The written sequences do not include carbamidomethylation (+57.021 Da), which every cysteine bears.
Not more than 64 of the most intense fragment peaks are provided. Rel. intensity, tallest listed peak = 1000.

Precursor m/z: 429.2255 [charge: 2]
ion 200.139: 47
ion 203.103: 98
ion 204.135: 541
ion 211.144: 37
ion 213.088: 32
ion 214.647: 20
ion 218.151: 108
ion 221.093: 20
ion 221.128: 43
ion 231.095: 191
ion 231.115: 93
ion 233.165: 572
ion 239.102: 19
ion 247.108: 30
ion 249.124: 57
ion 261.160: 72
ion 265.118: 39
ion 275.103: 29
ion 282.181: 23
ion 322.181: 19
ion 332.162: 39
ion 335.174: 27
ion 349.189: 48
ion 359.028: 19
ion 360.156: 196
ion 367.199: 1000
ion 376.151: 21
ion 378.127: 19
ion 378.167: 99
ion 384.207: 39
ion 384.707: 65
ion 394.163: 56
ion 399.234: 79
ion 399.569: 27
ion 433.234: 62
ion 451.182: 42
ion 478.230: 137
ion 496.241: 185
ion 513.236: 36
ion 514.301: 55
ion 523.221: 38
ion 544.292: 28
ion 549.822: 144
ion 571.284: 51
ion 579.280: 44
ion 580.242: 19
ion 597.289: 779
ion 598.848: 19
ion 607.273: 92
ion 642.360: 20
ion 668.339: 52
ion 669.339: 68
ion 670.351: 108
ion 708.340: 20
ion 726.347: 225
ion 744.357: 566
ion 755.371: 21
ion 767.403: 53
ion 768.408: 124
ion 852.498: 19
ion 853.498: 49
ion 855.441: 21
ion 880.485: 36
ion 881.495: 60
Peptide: IFTEYGK
Estimated probability: 99%
Other candidates: none
Modified residues: none
Theoretical neutral mass: 856.4331 Da
Matched intensity: 69%
Precursor neutral mass: 856.436 Da
Residues whose order the peaks leave open: G6-K7
Marked peaks: 204.135 [y2]; 221.093 [int(YG)]; 221.128 [int(FT-CO)]; 231.115 [int(FT-H2O)]; 233.165 [a2]; 249.124 [int(FT)]; 261.160 [b2]; 349.189 [y3-H2O]; 360.156 [int(FTE-H2O)]; 367.199 [y3]; 376.151 [int(TEY-H2O)]; 378.167 [int(FTE)]; 394.163 [int(TEY)]; 451.182 [int(TEYG)]; 478.230 [y4-H2O]; 496.241 [y4]; 579.280 [y5-H2O]; 597.289 [y5]; 726.347 [y6-H2O]; 744.357 [y6]

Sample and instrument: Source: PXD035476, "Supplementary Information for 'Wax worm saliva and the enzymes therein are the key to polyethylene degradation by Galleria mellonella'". The sample material stems from Galleria mellonella. The study asks whether wax worm (Galleria mellonella larva) saliva and its enzymes oxidize and depolymerize polyethylene. Saliva proteins were profiled by shotgun proteomics, and fractions from size exclusion and ion exchange chromatography were analysed to narrow down candidate oxidases. Sample conditions: material: saliva; time: larva; medium: beeswax. Digestion protease: trypsin. The mass spectrometer used for acquisition was Q Exactive HF.